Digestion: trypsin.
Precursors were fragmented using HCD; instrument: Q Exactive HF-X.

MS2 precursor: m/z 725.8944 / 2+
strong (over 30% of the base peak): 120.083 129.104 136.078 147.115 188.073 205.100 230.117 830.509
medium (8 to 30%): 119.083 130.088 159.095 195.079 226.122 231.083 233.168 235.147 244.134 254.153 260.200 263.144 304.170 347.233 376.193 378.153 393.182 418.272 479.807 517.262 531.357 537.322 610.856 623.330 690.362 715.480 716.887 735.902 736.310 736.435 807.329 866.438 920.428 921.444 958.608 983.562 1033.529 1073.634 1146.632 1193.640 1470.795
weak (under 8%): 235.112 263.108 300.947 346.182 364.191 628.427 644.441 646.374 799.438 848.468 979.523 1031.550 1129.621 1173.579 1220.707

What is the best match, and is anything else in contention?
(+27.99)-MAFDKDAIIASLK
Certainty: 90%

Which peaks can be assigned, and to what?
120.083 immonium F; 129.104 y1-H2O; 130.088 y1-NH3; 147.115 y1; 231.083 b2; 235.112 internal FD-CO; 244.134 internal DK; 260.200 y2; 263.108 internal FD; 347.233 y3; 378.153 b3; 418.272 y4; 479.807 y9²⁺; 517.262 b9²⁺; 531.357 y5; 537.322 y10²⁺; 610.856 y11²⁺; 644.441 y6; 646.374 y12²⁺; 715.480 y7; 716.887 precursor-H2O²⁺; 736.310 b6; 830.509 y8; 920.428 b8; 958.608 y9; 1073.634 y10; 1173.579 b11-H2O; 1220.707 y11

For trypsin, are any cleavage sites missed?
It contains 1, located after K5.

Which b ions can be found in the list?
b2, b3, b6, b8 and b9.

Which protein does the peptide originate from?
Large ribosomal subunit protein bL12 (rplL, A0AB35G103, Leuconostoc gelidum), residues 1 to 13 (other genes whose proteins hold it: 1).

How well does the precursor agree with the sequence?
m/z calculated: 725.8842. Resulting error: +14.1 ppm.